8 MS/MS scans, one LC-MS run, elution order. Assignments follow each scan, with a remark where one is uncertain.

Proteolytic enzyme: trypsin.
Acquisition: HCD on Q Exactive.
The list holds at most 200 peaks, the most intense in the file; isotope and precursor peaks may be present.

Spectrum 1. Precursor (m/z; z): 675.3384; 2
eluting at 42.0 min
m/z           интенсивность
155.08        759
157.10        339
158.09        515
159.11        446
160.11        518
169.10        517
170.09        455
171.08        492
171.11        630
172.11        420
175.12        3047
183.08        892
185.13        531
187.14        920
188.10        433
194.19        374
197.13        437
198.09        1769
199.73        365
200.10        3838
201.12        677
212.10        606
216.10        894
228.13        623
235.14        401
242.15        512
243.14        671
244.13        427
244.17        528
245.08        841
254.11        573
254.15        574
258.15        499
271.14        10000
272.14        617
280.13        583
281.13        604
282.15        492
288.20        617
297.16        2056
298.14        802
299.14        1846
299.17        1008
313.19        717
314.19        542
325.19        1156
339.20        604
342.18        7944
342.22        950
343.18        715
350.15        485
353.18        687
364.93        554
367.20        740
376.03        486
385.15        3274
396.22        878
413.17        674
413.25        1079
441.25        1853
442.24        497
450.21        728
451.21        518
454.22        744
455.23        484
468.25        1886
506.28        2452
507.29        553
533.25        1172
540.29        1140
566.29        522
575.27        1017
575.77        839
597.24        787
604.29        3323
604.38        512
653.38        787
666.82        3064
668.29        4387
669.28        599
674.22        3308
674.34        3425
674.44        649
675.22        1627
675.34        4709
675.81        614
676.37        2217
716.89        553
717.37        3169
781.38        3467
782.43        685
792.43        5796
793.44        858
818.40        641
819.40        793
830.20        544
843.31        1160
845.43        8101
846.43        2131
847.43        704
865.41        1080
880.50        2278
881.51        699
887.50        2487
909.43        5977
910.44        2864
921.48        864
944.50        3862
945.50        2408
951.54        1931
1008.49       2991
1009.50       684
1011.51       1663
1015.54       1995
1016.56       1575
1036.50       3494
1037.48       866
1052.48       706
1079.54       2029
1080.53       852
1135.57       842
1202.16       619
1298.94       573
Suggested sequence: not identified

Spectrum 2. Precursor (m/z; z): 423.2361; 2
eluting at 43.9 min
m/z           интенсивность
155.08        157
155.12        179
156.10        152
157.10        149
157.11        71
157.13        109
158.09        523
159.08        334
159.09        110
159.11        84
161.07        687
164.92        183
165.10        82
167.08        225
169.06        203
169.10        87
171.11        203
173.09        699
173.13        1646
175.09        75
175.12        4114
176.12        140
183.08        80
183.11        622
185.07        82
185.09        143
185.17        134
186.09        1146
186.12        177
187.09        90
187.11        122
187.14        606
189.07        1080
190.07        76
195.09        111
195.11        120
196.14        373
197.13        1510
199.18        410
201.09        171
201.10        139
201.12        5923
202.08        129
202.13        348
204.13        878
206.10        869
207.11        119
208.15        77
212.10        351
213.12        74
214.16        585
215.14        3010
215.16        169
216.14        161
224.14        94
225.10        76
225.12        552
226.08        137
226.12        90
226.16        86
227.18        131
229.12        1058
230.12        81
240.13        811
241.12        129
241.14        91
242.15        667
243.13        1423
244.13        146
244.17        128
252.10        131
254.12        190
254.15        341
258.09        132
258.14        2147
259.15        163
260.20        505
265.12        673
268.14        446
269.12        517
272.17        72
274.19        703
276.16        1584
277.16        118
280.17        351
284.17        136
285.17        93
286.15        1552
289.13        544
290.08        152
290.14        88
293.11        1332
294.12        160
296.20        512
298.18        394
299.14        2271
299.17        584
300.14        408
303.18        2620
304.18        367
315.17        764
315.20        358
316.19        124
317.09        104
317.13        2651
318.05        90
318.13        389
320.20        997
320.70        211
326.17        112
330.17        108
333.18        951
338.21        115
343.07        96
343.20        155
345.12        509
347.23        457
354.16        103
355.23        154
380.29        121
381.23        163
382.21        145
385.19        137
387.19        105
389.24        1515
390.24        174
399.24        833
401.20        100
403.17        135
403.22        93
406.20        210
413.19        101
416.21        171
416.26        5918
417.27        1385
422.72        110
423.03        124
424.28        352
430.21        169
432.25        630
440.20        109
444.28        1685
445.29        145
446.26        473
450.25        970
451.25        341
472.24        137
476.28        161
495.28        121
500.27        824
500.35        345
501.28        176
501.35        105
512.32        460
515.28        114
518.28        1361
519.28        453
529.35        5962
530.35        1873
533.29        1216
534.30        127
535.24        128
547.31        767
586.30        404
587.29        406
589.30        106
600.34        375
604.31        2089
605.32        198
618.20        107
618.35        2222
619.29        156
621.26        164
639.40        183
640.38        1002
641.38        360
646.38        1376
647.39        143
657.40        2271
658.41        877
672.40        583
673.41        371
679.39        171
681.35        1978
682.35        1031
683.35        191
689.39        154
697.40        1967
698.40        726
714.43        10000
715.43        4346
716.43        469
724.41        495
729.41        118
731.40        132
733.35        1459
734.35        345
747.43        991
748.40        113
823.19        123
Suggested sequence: MGQILQR [0.95]
Interpreted peaks:
714.43  y6+
529.35  y4+
416.26  y3+
715.43  y6+ isotope
175.12  y1+
317.13  b3+
303.18  y2+
657.40  y5+
697.40  y6-NH3+
530.35  y4+ isotope
286.15  y2-NH3+
417.27  y3+ isotope
189.07  b2+
640.38  y5-NH3+
658.41  y5+ isotope
399.24  y3-NH3+
698.40  y6-NH3+ isotope
161.07  a2+
299.17  internal-GQI
289.13  a3+
158.09  y1-NH3+
716.43  y6+ 2nd isotope
512.32  y4-NH3+
318.13  b3+ isotope
304.18  y2+ isotope
641.38  y5-NH3+ isotope
430.21  b4+
355.23  internal-QIL
176.12  y1+ isotope
285.17  y2-H2O+
290.14  a3+ isotope
190.07  b2+ isotope
157.11  y1-H2O+

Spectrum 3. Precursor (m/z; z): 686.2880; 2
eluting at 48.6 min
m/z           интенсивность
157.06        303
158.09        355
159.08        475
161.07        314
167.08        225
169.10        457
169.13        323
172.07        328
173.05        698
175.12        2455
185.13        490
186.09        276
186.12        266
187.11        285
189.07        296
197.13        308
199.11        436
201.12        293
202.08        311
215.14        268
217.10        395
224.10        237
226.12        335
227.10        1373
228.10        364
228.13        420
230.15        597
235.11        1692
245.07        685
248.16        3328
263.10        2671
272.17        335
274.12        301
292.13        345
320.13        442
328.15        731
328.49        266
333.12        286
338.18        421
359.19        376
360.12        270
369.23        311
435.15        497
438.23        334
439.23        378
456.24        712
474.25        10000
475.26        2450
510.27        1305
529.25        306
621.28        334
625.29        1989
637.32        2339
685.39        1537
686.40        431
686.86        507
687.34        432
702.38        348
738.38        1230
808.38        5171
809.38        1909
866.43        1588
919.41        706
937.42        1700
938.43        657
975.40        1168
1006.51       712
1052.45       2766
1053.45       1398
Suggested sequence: GDFDEGNYPETK [0.98]
Interpreted peaks:
474.25  y4+
808.38  y7+
248.16  y2+
1052.45  y9+
263.10  internal-DF
475.26  y4+ isotope
637.32  y5+
809.38  y7+ isotope
937.42  y8+
235.11  internal-DF-CO
1053.45  y9+ isotope
227.10  internal-PE
328.15  internal-PET
456.24  y4-H2O+
919.41  y8-H2O+
173.05  b2+
245.07  internal-DE
938.43  y8+ isotope
230.15  y2-H2O+
435.15  b4+
320.13  b3+
199.11  internal-PE-CO
359.19  y3-H2O+
292.13  a3+
172.07  internal-GN

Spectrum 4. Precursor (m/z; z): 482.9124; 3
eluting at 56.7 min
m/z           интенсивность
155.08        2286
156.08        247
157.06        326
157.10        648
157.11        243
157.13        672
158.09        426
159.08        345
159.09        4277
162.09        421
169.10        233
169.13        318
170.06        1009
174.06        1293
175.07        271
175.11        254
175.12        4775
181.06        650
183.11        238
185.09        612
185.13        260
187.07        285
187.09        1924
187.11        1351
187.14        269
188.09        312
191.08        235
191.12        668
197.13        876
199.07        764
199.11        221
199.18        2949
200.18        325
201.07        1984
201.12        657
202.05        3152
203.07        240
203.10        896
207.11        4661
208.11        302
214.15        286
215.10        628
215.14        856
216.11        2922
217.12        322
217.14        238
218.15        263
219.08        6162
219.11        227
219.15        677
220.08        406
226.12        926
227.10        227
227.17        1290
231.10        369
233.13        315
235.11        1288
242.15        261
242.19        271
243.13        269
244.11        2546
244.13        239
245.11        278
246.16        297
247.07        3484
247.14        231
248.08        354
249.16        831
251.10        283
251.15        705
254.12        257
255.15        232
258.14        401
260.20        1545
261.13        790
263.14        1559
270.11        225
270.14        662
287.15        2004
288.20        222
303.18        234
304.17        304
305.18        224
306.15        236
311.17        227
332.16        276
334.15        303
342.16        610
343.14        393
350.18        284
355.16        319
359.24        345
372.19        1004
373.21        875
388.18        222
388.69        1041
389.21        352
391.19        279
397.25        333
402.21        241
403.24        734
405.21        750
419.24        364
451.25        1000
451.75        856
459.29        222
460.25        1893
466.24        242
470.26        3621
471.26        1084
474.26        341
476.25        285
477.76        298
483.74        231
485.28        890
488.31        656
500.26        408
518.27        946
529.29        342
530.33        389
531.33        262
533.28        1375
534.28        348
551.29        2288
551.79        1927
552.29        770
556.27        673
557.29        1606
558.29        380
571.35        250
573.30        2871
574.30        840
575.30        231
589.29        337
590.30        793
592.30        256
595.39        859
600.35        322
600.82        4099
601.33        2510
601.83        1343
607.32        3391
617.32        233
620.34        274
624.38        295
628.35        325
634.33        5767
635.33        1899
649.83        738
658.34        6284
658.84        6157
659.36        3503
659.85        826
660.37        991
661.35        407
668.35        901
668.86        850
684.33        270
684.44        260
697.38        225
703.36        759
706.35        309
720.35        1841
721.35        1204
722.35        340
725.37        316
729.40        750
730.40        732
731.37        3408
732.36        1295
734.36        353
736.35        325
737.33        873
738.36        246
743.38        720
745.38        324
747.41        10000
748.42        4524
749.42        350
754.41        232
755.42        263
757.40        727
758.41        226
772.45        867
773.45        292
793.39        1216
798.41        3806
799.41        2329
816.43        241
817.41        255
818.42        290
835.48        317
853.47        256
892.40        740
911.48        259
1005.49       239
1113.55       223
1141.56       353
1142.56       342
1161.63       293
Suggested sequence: MDVFRPQPATER [0.90]
Interpreted peaks:
658.34  y11++
219.08  a2+
658.84  y11++ isotope
175.12  y1+
600.82  y10++
798.41  y7+
247.07  b2+
573.30  y5+
601.33  y10++ isotope
799.41  y7+ isotope
551.29  y9++
287.15  y5++
551.79  y9++ isotope
601.83  y10++ 2nd isotope
518.27  internal-DVFR
574.30  y5+ isotope
552.29  y9++ 2nd isotope
405.21  y3+
649.83  y11-NH3++
403.24  internal-VFR
556.27  y5-NH3+
270.14  internal-PAT
158.09  y1-NH3+
220.08  a2+ isotope
248.08  b2+ isotope
477.76  y8++
476.25  y4+
391.19  y7-NH3++
684.33  y6-NH3+
157.11  y1-H2O+
575.30  y5+ 2nd isotope
388.18  y3-NH3+

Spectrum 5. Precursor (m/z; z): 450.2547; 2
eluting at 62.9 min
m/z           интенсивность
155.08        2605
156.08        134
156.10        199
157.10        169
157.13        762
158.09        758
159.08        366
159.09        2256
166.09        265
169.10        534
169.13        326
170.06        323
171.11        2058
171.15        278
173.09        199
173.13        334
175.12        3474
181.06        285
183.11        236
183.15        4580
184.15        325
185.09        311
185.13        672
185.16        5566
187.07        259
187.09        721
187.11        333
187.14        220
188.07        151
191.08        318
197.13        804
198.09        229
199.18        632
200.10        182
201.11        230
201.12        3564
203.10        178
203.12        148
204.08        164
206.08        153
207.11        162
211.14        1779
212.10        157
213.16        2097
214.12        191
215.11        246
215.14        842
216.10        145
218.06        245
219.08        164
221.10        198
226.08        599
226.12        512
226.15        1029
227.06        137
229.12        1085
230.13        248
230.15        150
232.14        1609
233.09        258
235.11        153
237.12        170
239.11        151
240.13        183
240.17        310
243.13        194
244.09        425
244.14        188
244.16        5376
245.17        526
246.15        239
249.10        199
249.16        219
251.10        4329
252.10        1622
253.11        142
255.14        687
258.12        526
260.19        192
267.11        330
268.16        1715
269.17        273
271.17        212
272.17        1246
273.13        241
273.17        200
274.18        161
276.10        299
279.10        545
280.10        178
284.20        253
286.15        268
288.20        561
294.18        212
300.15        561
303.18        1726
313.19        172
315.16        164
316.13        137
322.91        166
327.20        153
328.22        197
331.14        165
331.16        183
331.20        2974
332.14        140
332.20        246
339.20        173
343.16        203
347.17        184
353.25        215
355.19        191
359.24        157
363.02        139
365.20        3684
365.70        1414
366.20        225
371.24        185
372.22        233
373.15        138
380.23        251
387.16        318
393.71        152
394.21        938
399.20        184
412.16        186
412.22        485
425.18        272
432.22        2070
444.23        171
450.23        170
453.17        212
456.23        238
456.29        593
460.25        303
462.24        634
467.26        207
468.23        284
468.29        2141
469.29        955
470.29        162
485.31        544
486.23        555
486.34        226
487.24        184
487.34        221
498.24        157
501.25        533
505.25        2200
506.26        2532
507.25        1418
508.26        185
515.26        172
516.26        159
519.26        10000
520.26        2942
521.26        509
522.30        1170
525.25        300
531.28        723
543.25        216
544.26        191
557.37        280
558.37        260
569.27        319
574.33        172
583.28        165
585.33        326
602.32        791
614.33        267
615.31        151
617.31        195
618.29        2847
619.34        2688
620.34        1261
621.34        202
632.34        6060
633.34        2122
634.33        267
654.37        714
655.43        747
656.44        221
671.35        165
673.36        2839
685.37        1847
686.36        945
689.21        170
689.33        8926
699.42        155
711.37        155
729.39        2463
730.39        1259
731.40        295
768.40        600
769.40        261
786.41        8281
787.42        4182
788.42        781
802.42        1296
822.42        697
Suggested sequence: IGPLGMSPK [0.98]
Interpreted peaks:
519.26  y5+
786.41  y8+
632.34  y6+
244.16  y2+
787.42  y8+ isotope
365.20  y7++
331.20  y3+
520.26  y5+ isotope
729.39  y7+
633.34  y6+ isotope
171.11  b2+
268.16  b3+
365.70  y7++ isotope
730.39  y7+ isotope
226.15  y2-H2O+
788.42  y8+ 2nd isotope
462.24  y4+
768.40  y8-H2O+
486.23  internal-PLGMS
501.25  y5-H2O+
245.17  y2+ isotope
240.17  a3+
276.10  internal-GMS
731.40  y7+ 2nd isotope
269.17  b3+ isotope
614.33  y6-H2O+
332.20  y3+ isotope
366.20  y7++ 2nd isotope
487.24  internal-PLGMS isotope
399.20  internal-PLGM
313.19  y3-H2O+
444.23  y4-H2O+
583.28  internal-PLGMSP
393.71  y8++
615.31  y6-NH3+

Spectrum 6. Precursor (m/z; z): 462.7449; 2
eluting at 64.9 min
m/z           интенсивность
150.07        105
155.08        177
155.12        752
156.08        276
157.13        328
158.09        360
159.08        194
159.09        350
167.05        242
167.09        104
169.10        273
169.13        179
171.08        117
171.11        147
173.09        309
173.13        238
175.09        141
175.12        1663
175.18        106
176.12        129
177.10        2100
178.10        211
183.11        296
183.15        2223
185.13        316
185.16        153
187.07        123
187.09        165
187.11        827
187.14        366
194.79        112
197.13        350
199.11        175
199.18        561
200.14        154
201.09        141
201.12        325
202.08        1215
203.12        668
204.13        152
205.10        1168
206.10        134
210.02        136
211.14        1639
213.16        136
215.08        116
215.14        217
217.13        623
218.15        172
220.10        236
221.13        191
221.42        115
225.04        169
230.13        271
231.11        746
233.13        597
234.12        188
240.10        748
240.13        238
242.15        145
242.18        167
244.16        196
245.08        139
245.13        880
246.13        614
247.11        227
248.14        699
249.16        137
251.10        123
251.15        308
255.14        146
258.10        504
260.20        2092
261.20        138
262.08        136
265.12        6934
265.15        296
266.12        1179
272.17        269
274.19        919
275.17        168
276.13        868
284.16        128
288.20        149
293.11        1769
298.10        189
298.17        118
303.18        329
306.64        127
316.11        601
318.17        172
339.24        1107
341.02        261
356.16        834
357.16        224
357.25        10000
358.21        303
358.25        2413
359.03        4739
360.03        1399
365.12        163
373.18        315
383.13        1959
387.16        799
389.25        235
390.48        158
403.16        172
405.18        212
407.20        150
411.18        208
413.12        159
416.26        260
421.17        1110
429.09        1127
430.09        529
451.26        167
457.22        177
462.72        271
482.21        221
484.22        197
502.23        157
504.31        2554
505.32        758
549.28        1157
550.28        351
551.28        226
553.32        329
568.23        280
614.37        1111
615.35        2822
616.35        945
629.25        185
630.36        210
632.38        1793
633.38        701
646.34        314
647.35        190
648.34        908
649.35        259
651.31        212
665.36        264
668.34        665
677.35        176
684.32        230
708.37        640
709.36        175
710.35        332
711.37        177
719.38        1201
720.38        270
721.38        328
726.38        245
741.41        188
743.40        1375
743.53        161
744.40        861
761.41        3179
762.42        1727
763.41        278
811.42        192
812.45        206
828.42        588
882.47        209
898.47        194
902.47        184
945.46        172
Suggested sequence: YEQFPLK [0.75]
Interpreted peaks:
357.25  y3+
265.12  a2+
761.41  y6+
615.35  y5-NH3+
504.31  y4+
358.25  y3+ isotope
260.20  y2+
632.38  y5+
293.11  b2+
762.42  y6+ isotope
743.40  y6-H2O+
266.12  a2+ isotope
421.17  b3+
339.24  y3-H2O+
616.35  y5-NH3+ isotope
744.40  y6-H2O+ isotope
505.32  y4+ isotope
633.38  y5+ isotope
373.18  internal-QFP
358.21  internal-FPL
568.23  b4+
405.18  internal-EQF
242.18  y2-H2O+
502.23  internal-EQFP
261.20  y2+ isotope

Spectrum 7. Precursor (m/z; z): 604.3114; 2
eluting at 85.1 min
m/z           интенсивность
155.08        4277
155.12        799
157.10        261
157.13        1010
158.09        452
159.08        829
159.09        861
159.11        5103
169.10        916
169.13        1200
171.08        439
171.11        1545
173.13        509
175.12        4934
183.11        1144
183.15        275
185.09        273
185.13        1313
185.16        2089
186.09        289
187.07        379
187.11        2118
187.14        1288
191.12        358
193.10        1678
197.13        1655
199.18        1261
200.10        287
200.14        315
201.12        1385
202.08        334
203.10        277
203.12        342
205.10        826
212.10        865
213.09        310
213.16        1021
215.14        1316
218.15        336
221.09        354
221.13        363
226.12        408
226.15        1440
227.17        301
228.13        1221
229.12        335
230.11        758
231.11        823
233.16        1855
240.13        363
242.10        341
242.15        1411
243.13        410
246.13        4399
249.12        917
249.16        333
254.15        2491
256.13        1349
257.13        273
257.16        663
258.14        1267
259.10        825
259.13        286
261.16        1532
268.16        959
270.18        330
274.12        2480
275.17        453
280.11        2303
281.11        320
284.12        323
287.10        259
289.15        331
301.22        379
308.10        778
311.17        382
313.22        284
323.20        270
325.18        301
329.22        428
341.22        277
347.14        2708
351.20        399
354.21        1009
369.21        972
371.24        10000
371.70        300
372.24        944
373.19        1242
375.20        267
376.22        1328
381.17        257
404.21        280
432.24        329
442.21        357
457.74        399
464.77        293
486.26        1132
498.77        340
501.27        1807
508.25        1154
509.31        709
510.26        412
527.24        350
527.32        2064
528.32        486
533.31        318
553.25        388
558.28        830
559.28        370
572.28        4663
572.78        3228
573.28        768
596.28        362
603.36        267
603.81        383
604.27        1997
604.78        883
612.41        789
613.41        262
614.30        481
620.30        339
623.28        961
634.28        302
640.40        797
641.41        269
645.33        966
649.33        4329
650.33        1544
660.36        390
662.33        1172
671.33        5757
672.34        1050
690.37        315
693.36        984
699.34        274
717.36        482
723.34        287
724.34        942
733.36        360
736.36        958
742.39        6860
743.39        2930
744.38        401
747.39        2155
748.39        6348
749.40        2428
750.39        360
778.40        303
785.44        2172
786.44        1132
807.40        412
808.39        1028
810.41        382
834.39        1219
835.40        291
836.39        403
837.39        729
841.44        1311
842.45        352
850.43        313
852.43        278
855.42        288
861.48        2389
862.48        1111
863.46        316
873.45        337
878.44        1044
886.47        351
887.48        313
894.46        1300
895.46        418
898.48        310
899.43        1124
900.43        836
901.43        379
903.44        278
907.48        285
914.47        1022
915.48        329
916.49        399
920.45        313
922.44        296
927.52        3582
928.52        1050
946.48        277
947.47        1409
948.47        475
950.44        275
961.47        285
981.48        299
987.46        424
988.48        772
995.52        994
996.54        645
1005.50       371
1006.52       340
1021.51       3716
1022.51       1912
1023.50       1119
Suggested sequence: SVC[Carbamidomethyl]LVYDPVR [0.98]
Interpreted peaks:
371.24  y3+
748.39  y6+
159.11  a2+
175.12  y1+
649.33  y5+
1021.51  y8+
347.14  b3+
749.40  y6+ isotope
861.48  y7+
187.11  b2+
1022.51  y8+ isotope
650.33  y5+ isotope
373.19  internal-VC[Carbamidomethyl]L
486.26  y4+
1023.50  y8+ 2nd isotope
862.48  y7+ isotope
354.21  y3-NH3+
372.24  y3+ isotope
169.10  b2-H2O+
257.16  y2-NH3+
158.09  y1-NH3+
442.21  b4-H2O+

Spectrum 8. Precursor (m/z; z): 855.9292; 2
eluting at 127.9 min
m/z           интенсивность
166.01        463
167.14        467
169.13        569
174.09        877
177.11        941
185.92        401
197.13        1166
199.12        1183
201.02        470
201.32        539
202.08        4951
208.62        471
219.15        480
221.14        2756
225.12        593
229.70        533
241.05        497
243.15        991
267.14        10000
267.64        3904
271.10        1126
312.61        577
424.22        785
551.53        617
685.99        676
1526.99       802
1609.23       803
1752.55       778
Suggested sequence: not identified